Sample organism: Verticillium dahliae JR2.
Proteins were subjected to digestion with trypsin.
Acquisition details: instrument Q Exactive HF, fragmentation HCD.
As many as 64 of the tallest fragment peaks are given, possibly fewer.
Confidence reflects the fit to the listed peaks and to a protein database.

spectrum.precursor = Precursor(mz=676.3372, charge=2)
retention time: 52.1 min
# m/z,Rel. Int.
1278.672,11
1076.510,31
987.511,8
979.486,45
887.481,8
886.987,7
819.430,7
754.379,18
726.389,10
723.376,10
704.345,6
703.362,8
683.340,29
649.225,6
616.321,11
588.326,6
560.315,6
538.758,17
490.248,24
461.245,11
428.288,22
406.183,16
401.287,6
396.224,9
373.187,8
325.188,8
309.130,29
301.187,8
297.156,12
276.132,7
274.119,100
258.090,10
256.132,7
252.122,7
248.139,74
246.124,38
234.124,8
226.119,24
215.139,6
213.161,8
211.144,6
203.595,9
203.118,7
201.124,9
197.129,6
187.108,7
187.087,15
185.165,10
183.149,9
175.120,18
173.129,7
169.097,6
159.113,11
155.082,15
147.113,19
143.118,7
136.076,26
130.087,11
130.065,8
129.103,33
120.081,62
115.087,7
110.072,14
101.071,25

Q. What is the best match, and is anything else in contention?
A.
1. SWVPQAPFYEK (99%)

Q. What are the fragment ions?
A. 101.071 is imm. Q, 120.081 is imm. F, 129.103 is y(1)-H2O+, 130.087 is y(1)-NH3+, 136.076 is imm. Y, 147.113 is y(1)+, 246.124 is a(2)+, 274.119 is b(2)+, 297.156 is internal PQA, 325.188 is internal VPQ, 373.187 is b(3)+, 396.224 is internal VPQA, 490.248 is y(8)++, 683.340 is y(5)+, 704.345 is internal PQAPFY, 754.379 is y(6)+, 979.486 is y(8)+, 1076.510 is b(9)+